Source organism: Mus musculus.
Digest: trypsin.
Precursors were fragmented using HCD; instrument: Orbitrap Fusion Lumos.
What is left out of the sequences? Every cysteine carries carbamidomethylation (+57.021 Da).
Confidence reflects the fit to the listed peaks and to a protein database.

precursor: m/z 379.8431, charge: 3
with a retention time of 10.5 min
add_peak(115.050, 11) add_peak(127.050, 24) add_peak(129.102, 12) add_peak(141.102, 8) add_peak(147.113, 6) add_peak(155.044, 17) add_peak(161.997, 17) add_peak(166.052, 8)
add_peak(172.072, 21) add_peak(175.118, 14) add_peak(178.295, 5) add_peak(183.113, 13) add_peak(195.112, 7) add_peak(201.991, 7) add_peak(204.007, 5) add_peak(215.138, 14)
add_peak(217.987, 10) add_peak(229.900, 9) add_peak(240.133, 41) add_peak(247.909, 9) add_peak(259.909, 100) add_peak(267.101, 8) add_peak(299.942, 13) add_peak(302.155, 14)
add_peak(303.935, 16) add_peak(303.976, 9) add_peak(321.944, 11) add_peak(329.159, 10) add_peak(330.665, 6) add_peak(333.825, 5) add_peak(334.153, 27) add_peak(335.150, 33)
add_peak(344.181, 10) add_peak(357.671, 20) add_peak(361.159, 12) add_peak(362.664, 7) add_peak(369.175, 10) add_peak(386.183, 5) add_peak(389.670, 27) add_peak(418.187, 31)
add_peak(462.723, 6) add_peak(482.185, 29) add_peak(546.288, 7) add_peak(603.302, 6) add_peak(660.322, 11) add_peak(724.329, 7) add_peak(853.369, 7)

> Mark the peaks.
175.118 [y1 +R], 335.150 [y2 +C], 482.185 [y3 +M(ox)], 724.329 [y4 +K(gg)], 362.664 [y4(2+)], 853.369 [y5 +E], 172.072 [b2 +GN], 660.322 [y4-CH4SO], 330.665 [y4-CH4SO(2+)], 418.187 [y5-H2O(2+)], 155.044 [b2-NH3]

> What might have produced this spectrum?
GNLEK(gg)M(ox)CR, 0.99

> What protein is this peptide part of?
Myosin-2 (Myh2, G3UW82), residues 1250 to 1257; it is shared, with other genes numbering 3.

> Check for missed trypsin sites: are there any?
No, none.

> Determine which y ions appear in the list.
y1, y2, y3, y4 and y5.